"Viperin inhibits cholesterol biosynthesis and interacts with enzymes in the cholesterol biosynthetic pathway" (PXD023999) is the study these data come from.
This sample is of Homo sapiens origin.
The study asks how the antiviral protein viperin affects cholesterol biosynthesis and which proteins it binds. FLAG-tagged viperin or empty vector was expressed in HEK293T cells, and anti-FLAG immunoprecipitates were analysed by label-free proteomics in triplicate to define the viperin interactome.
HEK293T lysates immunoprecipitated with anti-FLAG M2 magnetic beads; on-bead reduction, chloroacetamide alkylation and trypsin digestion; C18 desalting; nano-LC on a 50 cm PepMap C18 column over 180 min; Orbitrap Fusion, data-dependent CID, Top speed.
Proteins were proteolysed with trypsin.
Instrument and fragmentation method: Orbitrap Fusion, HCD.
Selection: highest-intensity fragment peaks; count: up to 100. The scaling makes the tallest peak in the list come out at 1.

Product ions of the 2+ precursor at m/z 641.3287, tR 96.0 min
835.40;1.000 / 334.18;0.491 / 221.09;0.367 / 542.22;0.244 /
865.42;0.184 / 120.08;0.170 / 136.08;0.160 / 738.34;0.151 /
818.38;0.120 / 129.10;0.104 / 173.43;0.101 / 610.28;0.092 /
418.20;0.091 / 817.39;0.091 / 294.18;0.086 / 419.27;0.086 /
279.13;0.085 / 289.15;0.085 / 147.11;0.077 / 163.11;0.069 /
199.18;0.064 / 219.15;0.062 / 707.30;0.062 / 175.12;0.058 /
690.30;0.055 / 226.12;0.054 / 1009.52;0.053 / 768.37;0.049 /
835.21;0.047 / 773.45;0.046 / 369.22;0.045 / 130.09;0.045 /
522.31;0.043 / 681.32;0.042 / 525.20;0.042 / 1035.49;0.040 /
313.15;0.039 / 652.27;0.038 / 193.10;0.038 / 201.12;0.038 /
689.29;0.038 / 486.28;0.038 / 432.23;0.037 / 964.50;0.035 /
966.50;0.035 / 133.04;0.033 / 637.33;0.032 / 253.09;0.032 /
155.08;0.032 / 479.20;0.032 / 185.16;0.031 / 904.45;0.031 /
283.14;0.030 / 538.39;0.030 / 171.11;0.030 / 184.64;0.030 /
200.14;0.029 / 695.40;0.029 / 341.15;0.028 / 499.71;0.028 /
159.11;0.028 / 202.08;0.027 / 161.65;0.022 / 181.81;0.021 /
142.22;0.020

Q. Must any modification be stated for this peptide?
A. Nope.

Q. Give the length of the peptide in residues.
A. Length: 12 residues.

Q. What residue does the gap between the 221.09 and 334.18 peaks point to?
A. It works out to 113.09, which fits leucine or isoleucine (L/I) (residue mass 113.08).

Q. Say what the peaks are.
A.
mz,ion
147.11,y1
294.18,y2
610.28,y5
681.32,y6
738.34,y7
835.40,y8
418.20,y8++
221.09,b2
334.18,b3
129.10,y1-H2O
130.09,y1-NH3
817.39,y8-H2O
193.10,a2
155.08,int PG
171.11,int GL
202.08,int SN
226.12,int PGA
313.15,int PGAS
542.22,int PGASND
120.08,immonium F
136.08,immonium Y

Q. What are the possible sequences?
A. YGLIPGASNDFK
Estimated probability: 99%

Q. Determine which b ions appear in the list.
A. b2 and b3.

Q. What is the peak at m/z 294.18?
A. It is y2 at m/z 294.18: the last 2 residues (FK), charge 1+.

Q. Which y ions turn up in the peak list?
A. y1, y2, y5, y6, y7 and y8.

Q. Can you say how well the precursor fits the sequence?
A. Calculation gives m/z 641.3273, hence an error of +2.1 ppm.